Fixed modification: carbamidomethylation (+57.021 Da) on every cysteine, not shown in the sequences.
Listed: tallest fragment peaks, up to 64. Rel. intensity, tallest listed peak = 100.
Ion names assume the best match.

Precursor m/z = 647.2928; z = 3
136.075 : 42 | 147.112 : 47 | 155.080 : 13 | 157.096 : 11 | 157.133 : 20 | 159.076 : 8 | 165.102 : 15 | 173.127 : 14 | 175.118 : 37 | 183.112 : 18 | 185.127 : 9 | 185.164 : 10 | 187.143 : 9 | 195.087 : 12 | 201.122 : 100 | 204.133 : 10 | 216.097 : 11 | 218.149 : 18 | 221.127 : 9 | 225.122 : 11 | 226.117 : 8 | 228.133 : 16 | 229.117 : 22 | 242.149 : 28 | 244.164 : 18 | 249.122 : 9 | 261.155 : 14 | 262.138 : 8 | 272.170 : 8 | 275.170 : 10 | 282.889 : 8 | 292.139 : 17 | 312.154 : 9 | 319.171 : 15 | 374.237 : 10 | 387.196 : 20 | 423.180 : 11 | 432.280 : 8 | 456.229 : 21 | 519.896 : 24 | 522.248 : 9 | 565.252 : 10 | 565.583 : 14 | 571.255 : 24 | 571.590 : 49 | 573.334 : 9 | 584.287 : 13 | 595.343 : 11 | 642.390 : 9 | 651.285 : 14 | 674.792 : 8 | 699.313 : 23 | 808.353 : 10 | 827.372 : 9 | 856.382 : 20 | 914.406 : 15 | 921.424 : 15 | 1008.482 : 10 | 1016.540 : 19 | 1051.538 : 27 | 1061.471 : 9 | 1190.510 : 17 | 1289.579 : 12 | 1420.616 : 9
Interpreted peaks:
y1: 175.118
a2: 201.122
b2: 229.117
PGH internal: 292.139
y3: 319.171
PGHM internal: 423.180
y4: 456.229
PGHMV internal: 522.248
y15+++: 571.255
y5: 584.287
b6: 651.285
y6: 699.313
y7: 827.372
y15++: 856.382
y8: 914.406
y9: 1061.471
y10: 1190.510
y11: 1289.579
y12: 1420.616
Peptide: DLPGHMVEFSQDQHGSR
Match probability: 0.99
PTMs: none | Precursor mass error: -4.0 ppm | Intensity explained: 37% | Backbone bonds with an ion: 12 of 16 | Protein: PUM-HD domain-containing protein (pum2, A0A671W3F1) | Position in protein: 846-862 | Species: Sparus aurata

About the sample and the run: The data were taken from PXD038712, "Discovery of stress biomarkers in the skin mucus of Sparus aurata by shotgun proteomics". Sample source (organism): Sparus aurata. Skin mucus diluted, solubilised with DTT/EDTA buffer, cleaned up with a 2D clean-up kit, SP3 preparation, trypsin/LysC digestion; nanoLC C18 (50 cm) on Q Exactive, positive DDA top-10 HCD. Recorded for this sample: material: skin mucus; treatment: hypoxia. Protein digestion was performed with trypsin. Acquired on Q Exactive.